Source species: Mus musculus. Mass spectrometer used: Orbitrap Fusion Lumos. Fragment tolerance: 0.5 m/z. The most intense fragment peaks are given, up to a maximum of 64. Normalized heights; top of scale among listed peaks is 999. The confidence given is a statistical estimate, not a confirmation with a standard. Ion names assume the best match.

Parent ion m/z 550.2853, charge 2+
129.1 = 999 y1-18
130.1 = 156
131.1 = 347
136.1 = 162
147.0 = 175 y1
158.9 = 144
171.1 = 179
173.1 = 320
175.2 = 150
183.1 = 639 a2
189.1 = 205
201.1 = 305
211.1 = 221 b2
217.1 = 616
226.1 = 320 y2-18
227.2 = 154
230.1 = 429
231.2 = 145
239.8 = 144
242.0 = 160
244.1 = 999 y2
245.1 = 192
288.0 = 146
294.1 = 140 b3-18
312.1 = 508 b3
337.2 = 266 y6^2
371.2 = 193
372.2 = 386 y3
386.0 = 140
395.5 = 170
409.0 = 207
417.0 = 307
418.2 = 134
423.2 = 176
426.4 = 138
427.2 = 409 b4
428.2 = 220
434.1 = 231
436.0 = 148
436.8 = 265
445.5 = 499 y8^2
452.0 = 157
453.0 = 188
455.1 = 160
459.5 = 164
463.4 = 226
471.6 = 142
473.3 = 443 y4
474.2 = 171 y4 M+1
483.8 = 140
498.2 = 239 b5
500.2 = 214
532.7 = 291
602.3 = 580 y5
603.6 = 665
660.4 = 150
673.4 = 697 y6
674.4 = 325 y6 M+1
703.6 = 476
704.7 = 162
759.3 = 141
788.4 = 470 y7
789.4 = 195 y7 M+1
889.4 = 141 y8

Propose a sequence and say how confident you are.
(-nh3)-QVTDAETKPK
Conf.: 99%
Also possible: none found

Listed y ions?
y1, y2, y3, y4, y5, y6, y7 and y8.

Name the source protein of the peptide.
Mitotic checkpoint protein BUB3 (Bub3, Q9WVA3), residues 315 to 324.

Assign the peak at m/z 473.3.
You are looking at y4 at m/z 473.3, which corresponds to the last 4 residues (TKPK), charge 1+.